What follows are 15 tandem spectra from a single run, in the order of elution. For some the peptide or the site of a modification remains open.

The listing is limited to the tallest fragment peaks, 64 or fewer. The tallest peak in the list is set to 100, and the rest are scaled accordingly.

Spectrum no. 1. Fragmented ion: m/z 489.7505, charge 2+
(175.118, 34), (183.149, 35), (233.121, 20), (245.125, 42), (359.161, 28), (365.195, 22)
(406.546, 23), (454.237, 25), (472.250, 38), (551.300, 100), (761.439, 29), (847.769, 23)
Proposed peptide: NCPLPAHAR
Posterior probability: 80%
Not ruled out: something else (confidence 20%)
Labelled peaks:
- 551.300: y5+
- 175.118: y1+
- 761.439: y7+

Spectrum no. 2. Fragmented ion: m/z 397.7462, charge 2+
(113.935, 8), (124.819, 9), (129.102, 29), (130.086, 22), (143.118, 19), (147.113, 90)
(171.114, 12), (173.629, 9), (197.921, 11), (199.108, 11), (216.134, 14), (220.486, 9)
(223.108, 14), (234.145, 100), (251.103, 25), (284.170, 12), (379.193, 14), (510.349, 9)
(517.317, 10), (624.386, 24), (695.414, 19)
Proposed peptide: VANILHK
Posterior probability: 90%
Chemical formula: C36H63N11O9 | Mass error: -4.0 ppm | Bond coverage: 5 of 6 | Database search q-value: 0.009 | From protein: Putative aminohydrolase SsnA (CPZ25_004575, A0A2A5TAC3)
Labelled peaks:
- 147.113: y1+
- 129.102: y1-H2O+
- 624.386: y5+
- 130.086: y1-NH3+
- 143.118: a2+
- 695.414: y6+
- 171.114: b2+
- 284.170: y2+
- 510.349: y4+

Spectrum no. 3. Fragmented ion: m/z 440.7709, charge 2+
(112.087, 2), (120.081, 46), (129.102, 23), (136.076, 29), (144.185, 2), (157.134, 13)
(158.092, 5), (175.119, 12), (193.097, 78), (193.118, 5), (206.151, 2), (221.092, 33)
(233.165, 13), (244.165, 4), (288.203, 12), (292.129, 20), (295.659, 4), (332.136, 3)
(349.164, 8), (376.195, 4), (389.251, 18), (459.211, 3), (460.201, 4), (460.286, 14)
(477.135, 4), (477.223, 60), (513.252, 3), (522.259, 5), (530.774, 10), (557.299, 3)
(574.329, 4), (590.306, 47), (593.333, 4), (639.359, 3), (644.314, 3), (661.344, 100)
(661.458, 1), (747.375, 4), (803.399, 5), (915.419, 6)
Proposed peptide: not identified

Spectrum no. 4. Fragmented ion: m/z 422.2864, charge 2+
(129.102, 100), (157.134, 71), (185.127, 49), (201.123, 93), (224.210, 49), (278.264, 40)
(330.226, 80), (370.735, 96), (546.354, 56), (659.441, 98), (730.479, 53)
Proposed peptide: LALIKGTK
Posterior probability: 85%
Not ruled out: something else (confidence 15%)
Chemical formula: C39H74N10O10 | Mass error: -0.8 ppm | Bond coverage: 3 of 7 | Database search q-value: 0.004 | From protein: Arginine--tRNA ligase (argS, A0A4P9CDE5)
Labelled peaks:
- 129.102: y1-H2O+
- 659.441: y6+
- 330.226: y6++
- 157.134: a2+
- 546.354: y5+
- 730.479: y7+
- 185.127: b2+

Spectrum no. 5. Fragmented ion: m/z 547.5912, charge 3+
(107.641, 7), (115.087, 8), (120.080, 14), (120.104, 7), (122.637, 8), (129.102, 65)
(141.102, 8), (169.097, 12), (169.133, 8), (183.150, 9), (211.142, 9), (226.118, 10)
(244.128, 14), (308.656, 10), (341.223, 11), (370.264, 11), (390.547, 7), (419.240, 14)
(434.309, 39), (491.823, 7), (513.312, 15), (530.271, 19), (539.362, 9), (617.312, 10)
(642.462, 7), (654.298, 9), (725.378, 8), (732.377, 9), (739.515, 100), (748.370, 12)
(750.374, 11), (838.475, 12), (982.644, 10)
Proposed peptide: no reliable match

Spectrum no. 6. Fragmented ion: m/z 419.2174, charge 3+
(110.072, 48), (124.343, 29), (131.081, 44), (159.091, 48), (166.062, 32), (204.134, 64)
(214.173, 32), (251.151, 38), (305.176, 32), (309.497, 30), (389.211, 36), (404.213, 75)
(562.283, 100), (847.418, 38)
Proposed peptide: GTIHWVSAAEGK
Posterior probability: 80%
Not ruled out: something else (confidence 20%)
Labelled peaks:
- 562.283: y6+
- 404.213: y4+
- 204.134: y2+
- 110.072: imm H
- 159.091: imm W
- 131.081: a2+
- 847.418: y8+
- 251.151: internal IH

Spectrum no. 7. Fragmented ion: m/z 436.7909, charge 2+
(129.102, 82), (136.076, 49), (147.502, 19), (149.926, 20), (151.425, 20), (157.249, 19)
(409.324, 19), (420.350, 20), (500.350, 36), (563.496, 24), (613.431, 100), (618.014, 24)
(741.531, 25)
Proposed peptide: MKLVLLR
Posterior probability: 85%
Not ruled out: something else (confidence 15%)
Chemical formula: C40H77N11O8S | Mass error: -0.6 ppm | Bond coverage: 3 of 6 | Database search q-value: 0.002 | From protein: 2,3-bisphosphoglycerate-dependent phosphoglycerate mutase (gpmA, A0A4P9CF67)
Labelled peaks:
- 613.431: y5+
- 500.350: y4+
- 741.531: y6+

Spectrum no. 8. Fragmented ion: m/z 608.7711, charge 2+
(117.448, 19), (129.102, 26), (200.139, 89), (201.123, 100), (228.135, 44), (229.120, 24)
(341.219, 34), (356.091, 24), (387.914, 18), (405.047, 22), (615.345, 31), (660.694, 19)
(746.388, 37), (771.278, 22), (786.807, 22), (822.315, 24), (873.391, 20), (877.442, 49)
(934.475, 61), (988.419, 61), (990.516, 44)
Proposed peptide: DLDDYETFAK
Posterior probability: 60%
Not ruled out: something else (confidence 40%)
Labelled peaks:
- 201.123: a2+
- 200.139: y2-H2O+
- 988.419: y8+
- 129.102: y1-H2O+
- 229.120: b2+
- 873.391: y7+
Likely also present: NIIMMGPTGVGK, charge 2, m/z 609.32; its peaks: b2+ 228.135, b3+ 341.219, y7+ 615.345, y8+ 746.388, y10+ 990.516

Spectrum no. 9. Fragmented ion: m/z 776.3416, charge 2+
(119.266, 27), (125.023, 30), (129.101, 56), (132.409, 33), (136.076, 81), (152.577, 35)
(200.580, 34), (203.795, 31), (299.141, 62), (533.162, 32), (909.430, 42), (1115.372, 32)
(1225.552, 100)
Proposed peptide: YYGGCVYVDEVER
Posterior probability: 60%
Not ruled out: something else (confidence 40%)
Labelled peaks:
- 1225.552: y11+
- 136.076: imm Y
- 299.141: a2+
- 909.430: y7+

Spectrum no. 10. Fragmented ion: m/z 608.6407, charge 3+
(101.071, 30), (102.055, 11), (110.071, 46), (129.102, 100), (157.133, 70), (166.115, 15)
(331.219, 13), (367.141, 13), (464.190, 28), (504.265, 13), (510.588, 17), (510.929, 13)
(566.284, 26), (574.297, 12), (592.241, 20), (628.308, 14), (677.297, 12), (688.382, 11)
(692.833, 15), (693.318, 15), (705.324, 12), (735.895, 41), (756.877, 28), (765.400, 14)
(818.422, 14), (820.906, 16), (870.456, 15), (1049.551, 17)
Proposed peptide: none found

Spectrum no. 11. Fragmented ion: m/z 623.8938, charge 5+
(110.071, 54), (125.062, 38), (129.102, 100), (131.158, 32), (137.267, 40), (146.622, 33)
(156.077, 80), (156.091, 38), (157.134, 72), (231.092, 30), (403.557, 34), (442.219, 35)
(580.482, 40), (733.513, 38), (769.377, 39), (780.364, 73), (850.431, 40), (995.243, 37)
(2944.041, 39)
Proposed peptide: no reliable match

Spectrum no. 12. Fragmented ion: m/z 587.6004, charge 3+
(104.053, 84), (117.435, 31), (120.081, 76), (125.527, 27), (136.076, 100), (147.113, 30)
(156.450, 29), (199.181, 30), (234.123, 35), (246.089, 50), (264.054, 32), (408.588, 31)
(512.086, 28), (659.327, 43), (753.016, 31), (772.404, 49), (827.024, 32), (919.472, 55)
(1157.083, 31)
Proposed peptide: MNFNDGYFLNNFHK
Posterior probability: 90%
Chemical formula: C81H109N21O22S | Mass error: +1.0 ppm | Bond coverage: 5 of 13 | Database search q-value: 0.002 | From protein: Uncharacterized protein (CPZ25_000375, A0A4P9C3B2)
Labelled peaks:
- 136.076: imm Y
- 104.053: imm M
- 120.081: imm F
- 919.472: y7+
- 246.089: b2+
- 772.404: y6+
- 659.327: y5+
- 147.113: y1+

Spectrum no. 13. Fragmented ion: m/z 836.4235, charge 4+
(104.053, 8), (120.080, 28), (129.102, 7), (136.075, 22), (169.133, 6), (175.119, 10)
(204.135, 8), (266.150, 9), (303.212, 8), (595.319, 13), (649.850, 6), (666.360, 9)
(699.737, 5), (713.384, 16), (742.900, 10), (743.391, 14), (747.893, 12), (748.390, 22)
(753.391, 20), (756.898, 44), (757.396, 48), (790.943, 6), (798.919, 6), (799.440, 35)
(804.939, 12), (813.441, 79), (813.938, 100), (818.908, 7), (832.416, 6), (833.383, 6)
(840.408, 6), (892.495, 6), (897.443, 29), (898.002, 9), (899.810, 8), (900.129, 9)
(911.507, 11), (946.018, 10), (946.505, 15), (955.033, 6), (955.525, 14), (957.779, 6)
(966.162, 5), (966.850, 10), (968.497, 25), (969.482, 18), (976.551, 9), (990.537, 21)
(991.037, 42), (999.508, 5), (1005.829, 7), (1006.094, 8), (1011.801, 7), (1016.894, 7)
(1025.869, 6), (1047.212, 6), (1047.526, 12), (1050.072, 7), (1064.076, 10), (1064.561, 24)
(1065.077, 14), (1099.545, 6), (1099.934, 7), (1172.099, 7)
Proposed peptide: unassigned

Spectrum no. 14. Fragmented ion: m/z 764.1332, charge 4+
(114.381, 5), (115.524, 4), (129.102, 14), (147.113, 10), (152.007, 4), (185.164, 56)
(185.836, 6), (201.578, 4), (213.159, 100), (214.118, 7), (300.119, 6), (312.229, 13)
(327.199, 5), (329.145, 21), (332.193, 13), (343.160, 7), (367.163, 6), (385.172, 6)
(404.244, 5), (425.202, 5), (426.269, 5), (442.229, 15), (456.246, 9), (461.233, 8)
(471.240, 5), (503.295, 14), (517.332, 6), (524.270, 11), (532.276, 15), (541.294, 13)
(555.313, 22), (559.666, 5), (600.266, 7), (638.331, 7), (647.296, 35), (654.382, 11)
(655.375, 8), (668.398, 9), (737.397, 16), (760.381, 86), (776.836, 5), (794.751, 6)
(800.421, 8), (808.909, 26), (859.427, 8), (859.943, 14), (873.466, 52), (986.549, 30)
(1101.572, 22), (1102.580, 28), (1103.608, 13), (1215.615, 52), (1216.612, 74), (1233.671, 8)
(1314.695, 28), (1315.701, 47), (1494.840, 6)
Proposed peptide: AYKAGFVPSDSNVTPDATMQDILDLKEK
Posterior probability: 90%
Chemical formula: C134H213N33O46S | Mass error: -0.9 ppm | Bond coverage: 8 of 27 | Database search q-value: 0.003 | From protein: IMP dehydrogenase (CPZ25_008460, A0A4P9C9K0)
Labelled peaks:
- 760.381: y13++
- 1216.612: y10-NH3+ iso1
- 1215.615: y10-NH3+
- 1315.701: y11-H2O+
- 808.909: y14++
- 737.397: b7+
- 129.102: y1-H2O+
- 147.113: y1+
- 859.427: y15++
- 638.331: b6+
- 517.332: y4+
- 385.172: internal TPDA
- 300.119: internal PSD
- 404.244: y3+
Likely also present: VLVNDLILDAEGQK, charge 2, m/z 763.93; its peaks: b2+ 213.159, b3+ 312.229, y3+ 332.193, b4+ 426.269, y4+ 461.233, b5+ 541.294, y6+ 647.296, b6+ 654.382, y8+ 873.466, y9+ 986.549, y10+ 1101.572

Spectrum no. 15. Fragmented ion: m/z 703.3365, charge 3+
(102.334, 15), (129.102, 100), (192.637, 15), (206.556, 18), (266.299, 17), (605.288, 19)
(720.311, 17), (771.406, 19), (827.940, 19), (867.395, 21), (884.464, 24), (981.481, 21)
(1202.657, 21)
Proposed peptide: AVIDNQADMGIIFDTDVDR
Posterior probability: 60%
Not ruled out: something else (confidence 40%)
Labelled peaks:
- 867.395: y7+
- 605.288: y5+
- 720.311: y6+

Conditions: The sample derives from Eubacterium maltosivorans. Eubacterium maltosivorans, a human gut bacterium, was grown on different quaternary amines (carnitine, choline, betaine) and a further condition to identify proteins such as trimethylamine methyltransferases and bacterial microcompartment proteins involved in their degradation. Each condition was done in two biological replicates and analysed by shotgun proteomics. Experimental condition: material: cells; medium: basal medium with 2.5 g/L peptone and 2.5 g/L yeast extract; time: late exponential phase. Peptides were generated by digestion with trypsin. Run on Orbitrap Exploris 480, fragmented with HCD.